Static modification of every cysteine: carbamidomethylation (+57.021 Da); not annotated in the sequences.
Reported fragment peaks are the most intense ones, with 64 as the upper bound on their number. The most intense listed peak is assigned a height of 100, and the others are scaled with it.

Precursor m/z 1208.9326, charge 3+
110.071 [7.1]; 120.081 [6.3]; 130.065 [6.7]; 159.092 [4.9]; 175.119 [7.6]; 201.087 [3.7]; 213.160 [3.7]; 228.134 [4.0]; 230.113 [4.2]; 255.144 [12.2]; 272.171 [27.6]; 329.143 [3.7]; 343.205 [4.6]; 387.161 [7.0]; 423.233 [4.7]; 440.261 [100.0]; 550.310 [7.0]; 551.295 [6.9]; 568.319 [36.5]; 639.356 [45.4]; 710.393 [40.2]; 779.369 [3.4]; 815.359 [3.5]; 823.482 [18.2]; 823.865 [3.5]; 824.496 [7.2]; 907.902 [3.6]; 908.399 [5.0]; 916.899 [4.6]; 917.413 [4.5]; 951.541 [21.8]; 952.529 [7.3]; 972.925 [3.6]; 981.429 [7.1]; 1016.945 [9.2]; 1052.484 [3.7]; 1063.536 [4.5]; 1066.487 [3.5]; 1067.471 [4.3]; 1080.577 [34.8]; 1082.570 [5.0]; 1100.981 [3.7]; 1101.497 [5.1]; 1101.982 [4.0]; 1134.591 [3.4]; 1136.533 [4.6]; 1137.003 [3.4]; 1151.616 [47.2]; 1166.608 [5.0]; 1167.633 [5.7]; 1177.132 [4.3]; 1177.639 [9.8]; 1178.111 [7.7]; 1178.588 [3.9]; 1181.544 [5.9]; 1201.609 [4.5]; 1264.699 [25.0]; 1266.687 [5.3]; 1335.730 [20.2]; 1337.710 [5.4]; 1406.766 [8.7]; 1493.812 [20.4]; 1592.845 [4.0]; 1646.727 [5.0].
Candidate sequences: {"FGLSSAQQM[Oxidation]TQHQWWEAVSAALAEQLAAQPAPR": 0.99}
PTMs: oxidation on M9; Formula: C160H242N46O49S; Calculated monoisotopic mass: 3623.7579 Da; Intensity explained: 83%; Backbone bonds with an ion: 20 of 32; Neutral mass: 3623.776 Da; Stretches of unproven order: F1-T10, Q11-W14
Marked peaks:
m/z 110.071: immonium H
m/z 120.081: immonium F
m/z 159.092: immonium W
m/z 175.119: y1
m/z 201.087: int EA
m/z 230.113: int TQ
m/z 255.144: y2-NH3
m/z 272.171: y2
m/z 329.143: int AEQ
m/z 343.205: y3
m/z 423.233: y4-NH3
m/z 440.261: y4
m/z 551.295: y5-NH3
m/z 568.319: y5
m/z 639.356: y6
m/z 710.393: y7
m/z 815.359: b14-NH3++
m/z 823.482: y8
m/z 823.865: b14++
m/z 907.902: b15-H2O++
m/z 908.399: b15-NH3++
m/z 916.899: b15++
m/z 951.541: y9
m/z 972.925: b16-NH3++
m/z 981.429: b16++
m/z 1016.945: b17++
m/z 1063.536: y10-NH3
m/z 1066.487: b18++
m/z 1067.471: b10
m/z 1080.577: y10
m/z 1100.981: b19-H2O++
m/z 1101.497: b19-NH3++
m/z 1134.591: y11-NH3
m/z 1136.533: b20-H2O++
m/z 1137.003: b20-NH3++
m/z 1151.616: y11
m/z 1264.699: y12
m/z 1335.730: y13
m/z 1406.766: y14
m/z 1493.812: y15
m/z 1592.845: y16
m/z 1646.727: b14

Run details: Enzyme used for proteolysis: trypsin. Data were collected with HCD fragmentation on Q Exactive.